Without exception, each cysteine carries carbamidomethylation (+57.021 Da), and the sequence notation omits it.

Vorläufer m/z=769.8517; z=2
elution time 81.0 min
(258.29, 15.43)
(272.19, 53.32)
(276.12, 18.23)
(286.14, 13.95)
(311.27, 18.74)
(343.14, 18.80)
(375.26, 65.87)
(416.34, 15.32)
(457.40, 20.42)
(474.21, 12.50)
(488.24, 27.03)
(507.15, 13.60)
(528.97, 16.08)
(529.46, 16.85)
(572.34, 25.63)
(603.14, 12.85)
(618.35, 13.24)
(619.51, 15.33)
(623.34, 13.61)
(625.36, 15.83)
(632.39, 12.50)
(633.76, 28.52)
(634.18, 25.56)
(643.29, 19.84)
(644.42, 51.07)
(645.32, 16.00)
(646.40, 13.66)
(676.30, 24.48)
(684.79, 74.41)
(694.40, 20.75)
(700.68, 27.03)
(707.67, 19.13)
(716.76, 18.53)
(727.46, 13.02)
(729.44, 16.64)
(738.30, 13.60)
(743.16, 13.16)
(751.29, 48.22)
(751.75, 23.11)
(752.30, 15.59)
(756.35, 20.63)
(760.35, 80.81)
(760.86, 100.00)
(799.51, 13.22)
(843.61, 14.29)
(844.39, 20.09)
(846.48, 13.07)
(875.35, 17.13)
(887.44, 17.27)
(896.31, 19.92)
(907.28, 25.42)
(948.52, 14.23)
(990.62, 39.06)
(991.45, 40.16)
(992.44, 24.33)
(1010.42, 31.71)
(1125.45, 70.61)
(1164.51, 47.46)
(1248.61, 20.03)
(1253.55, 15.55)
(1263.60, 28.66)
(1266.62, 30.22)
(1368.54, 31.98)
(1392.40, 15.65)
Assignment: AVDQDDEFMIVEK
Reliability: very strong
Chemical formula: C66H103N15O25S | Calculated monoisotopic mass: 1537.6970 Da | Precursor error: -5.3 ppm | Intensity explained: 37% | Backbone bonds with an ion: 8 of 12 | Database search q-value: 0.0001 | Order taken from the database: A1-V2, E7-M9, E12-K13
Peaks accounted for:
(258.29, 15.43) <unknown>
(272.19, 53.32) <unknown>
(276.12, 18.23) <y2+>
(286.14, 13.95) <b3+>
(311.27, 18.74) <unknown>
(343.14, 18.80) <unknown>
(375.26, 65.87) <y3+>
(416.34, 15.32) <unknown>
(457.40, 20.42) <unknown>
(474.21, 12.50) <unknown>
(488.24, 27.03) <y4+>
(507.15, 13.60) <unknown>
(528.97, 16.08) <unknown>
(529.46, 16.85) <unknown>
(572.34, 25.63) <unknown>
(603.14, 12.85) <unknown>
(618.35, 13.24) <unknown>
(619.51, 15.33) <unknown>
(623.34, 13.61) <unknown>
(625.36, 15.83) <unknown>
(632.39, 12.50) <unknown>
(633.76, 28.52) <unknown>
(634.18, 25.56) <unknown>
(643.29, 19.84) <unknown>
(644.42, 51.07) <b6+>
(645.32, 16.00) <b6+ iso1>
(646.40, 13.66) <unknown>
(676.30, 24.48) <unknown>
(684.79, 74.41) <y11++>
(694.40, 20.75) <unknown>
(700.68, 27.03) <unknown>
(707.67, 19.13) <unknown>
(716.76, 18.53) <unknown>
(727.46, 13.02) <unknown>
(729.44, 16.64) <unknown>
(738.30, 13.60) <unknown>
(743.16, 13.16) <unknown>
(751.29, 48.22) <unknown>
(751.75, 23.11) <unknown>
(752.30, 15.59) <unknown>
(756.35, 20.63) <b7-NH3+>
(760.35, 80.81) <unknown>
(760.86, 100.00) <precursor-H2O++>
(799.51, 13.22) <unknown>
(843.61, 14.29) <unknown>
(844.39, 20.09) <unknown>
(846.48, 13.07) <unknown>
(875.35, 17.13) <unknown>
(887.44, 17.27) <unknown>
(896.31, 19.92) <unknown>
(907.28, 25.42) <unknown>
(948.52, 14.23) <unknown>
(990.62, 39.06) <unknown>
(991.45, 40.16) <unknown>
(992.44, 24.33) <unknown>
(1010.42, 31.71) <y8+>
(1125.45, 70.61) <y9+>
(1164.51, 47.46) <b10+>
(1248.61, 20.03) <unknown>
(1253.55, 15.55) <y10+>
(1263.60, 28.66) <b11+>
(1266.62, 30.22) <unknown>
(1368.54, 31.98) <y11+>
(1392.40, 15.65) <unknown>

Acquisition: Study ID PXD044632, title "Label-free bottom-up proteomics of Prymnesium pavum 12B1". The sample is from Prymnesium parvum. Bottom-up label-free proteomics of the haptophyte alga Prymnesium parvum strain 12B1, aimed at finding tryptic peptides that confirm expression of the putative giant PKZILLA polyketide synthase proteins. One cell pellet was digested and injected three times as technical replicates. Peptides were produced with trypsin as the protease. Tandem mass spectra were obtained on Orbitrap Fusion by means of CID fragmentation. Expect fragment mass errors of up to 0.5 m/z.